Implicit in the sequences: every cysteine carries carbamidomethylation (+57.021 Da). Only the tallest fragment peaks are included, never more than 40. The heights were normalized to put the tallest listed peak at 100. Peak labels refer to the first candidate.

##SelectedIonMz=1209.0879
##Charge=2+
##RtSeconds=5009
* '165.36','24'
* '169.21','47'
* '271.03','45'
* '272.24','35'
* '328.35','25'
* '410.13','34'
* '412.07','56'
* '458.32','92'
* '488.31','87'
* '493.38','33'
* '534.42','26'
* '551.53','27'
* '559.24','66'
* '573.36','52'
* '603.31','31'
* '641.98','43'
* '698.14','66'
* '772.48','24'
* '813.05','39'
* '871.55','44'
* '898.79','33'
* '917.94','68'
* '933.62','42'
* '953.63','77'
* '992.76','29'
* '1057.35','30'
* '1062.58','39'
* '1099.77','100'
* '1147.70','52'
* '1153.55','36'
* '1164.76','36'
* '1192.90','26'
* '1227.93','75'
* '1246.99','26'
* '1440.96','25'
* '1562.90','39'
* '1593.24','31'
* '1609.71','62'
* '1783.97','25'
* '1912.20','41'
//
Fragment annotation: 458.32 = y_4, 573.36 = y_5, 1099.77 = y_10, 1246.99 = y_11, 1609.71 = y_14, 1783.97 = y_16, 1912.20 = y_17, 488.31 = b_4-H2O, 953.63 = b_8-H2O, 1153.55 = b_10-H2O
Ranked matches: {"YTQLQSSYTVM[Oxidation]NLSIVN[Deamidated]GEPR": "75%", "YTQLQSSYTVM[Oxidation]N[Deamidated]LSIVNGEPR": "5%"}
Protein: DNA gyrase subunit A (gyrA, Q9RT53)
Residues: 320-340
Precursor neutral mass: 2416.161 Da

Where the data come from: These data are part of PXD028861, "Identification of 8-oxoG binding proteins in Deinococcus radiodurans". The sample was taken from Deinococcus radiodurans R1 = ATCC 13939 = DSM 20539. The proteins had been digested by trypsin. The experiment used HCD for fragmentation. The fragment scans are low resolution (about ±0.5 m/z).